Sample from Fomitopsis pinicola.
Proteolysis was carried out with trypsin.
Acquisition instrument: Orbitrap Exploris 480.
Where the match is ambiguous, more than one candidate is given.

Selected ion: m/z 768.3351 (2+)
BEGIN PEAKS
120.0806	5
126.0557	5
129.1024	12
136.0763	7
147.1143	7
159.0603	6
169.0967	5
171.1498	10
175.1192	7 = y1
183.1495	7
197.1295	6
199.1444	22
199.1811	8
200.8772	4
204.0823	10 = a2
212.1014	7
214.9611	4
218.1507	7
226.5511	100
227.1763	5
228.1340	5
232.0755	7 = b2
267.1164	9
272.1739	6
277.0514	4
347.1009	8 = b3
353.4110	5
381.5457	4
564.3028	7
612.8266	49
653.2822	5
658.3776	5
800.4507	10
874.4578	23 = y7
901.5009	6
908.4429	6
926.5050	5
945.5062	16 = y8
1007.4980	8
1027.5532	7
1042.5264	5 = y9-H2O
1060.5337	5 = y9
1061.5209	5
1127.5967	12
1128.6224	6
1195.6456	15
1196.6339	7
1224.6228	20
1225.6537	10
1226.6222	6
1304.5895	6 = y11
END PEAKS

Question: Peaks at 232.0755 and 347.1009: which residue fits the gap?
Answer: That is a gap of 115.0254, so it matches aspartate (D) (residue mass 115.0269).

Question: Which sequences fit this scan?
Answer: C(+57.02)ADEDAPTMLAWR [0.99]

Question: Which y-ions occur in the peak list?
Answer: y1, y7, y8, y9 and y11.